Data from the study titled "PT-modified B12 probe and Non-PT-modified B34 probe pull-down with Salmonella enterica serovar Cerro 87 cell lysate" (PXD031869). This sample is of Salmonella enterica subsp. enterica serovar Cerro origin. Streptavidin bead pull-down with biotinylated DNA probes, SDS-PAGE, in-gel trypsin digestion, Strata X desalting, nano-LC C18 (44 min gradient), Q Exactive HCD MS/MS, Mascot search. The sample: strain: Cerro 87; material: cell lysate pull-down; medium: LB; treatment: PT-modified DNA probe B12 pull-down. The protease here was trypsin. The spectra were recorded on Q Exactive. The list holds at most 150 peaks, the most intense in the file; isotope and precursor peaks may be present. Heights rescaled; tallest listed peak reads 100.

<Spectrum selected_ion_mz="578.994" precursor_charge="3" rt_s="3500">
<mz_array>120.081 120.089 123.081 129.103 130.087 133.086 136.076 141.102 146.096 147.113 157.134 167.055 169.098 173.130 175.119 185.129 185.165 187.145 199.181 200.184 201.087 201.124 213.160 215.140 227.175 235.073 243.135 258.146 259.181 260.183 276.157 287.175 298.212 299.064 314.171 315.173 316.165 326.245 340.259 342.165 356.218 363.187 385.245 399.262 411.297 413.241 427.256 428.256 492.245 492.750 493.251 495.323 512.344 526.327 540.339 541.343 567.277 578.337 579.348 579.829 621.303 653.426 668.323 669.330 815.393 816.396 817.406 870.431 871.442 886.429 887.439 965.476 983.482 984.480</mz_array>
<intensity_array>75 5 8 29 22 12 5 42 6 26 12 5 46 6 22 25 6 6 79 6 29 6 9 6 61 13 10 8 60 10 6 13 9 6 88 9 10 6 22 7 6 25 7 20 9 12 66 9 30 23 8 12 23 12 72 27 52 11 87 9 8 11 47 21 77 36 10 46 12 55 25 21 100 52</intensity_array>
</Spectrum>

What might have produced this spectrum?
LILAEIVPAFTGFSEK (confidence 0.99)

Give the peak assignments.
- 120.08: imm. F
- 129.10: y1-H2O
- 130.09: y1-NH3
- 141.10: int. PA-CO
- 147.11: y1
- 157.13: int. LA-CO
- 169.10: int. PA
- 185.13: int. LA
- 185.17: int. IV-CO
- 199.18: a2
- 200.18: a2 iso1
- 201.09: int. AE
- 213.16: int. IV
- 215.14: int. EI-CO
- 227.18: b2
- 243.14: int. EI
- 258.15: y2-H2O
- 276.16: y2
- 298.21: int. ILA
- 314.17: int. LAE
- 315.17: int. LAE iso1
- 316.17: int. PAF
- 340.26: b3
- 363.19: y3
- 411.30: b4
- 413.24: int. AEIV
- 427.26: int. ILAE
- 428.26: int. ILAE iso1
- 492.25: y9^2+
- 492.75: y9^2+ iso1
- 493.25: y9^2+ iso2
- 512.34: a5
- 540.34: b5
- 541.34: b5 iso1
- 567.28: y5
- 621.30: int. PAFTGF
- 653.43: b6
- 668.32: y6
- 669.33: y6 iso1
- 815.39: y7
- 816.40: y7 iso1
- 817.41: y7 iso2
- 886.43: y8
- 887.44: y8 iso1
- 965.48: y9-H2O
- 983.48: y9
- 984.48: y9 iso1